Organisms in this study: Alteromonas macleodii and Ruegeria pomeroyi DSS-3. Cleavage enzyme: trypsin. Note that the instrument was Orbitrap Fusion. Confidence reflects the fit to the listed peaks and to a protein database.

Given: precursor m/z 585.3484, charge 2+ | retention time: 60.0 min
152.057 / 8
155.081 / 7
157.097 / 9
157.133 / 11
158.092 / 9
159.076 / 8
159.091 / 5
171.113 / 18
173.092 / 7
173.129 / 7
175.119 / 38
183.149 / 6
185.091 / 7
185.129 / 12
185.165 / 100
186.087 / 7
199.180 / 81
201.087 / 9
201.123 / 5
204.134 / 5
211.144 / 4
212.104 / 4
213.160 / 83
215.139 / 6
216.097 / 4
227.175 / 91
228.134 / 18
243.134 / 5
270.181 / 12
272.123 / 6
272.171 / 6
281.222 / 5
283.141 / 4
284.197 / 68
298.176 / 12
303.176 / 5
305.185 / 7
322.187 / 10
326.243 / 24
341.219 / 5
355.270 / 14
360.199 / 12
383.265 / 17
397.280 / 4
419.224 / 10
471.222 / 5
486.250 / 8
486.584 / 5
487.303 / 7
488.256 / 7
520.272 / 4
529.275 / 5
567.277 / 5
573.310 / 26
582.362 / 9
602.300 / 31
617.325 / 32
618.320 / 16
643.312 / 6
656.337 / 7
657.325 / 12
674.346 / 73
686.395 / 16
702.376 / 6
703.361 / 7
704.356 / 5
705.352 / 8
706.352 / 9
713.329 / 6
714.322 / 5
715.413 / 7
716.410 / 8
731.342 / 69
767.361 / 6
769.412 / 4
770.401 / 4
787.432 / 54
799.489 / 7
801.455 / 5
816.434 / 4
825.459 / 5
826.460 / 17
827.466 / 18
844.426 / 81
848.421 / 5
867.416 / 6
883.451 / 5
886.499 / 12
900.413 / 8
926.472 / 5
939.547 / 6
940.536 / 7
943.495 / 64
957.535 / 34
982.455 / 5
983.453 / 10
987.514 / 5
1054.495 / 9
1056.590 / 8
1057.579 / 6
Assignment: IVAVLGPTNTGK
Probability: 0.99
Mass error: +0.6 ppm | Explained intensity: 35% | Source protein: Helicase, putative (SPO1417, Q5LTJ7) | Protein positions: 7-18 | Order not shown by the fragments: I1-V2, G11-K12
Assignments: a2 at 185.165, b2 at 213.160, y7 at 674.346, b3 at 284.197, y8 at 787.432, y10 at 957.535, y6 at 617.325, b4 at 383.265, a4 at 355.270, y9 at 886.499, int. VAV at 270.181, y7-NH3 at 657.325, y4 at 419.224, y7-H2O at 656.337, y3 at 305.185, int. PTNTG at 471.222, int. AVLG at 341.219, y2 at 204.134, y5 at 520.272, y8-NH3 at 770.401
Apparently also in the isolation window: LLVIENQGGAR (2+, m/z 585.33): y1 at 175.119, b2 at 227.175, y3 at 303.176, b3 at 326.243, y4 at 360.199, y5 at 488.256, y6 at 602.300, y7 at 731.342, y8 at 844.426, y9 at 943.495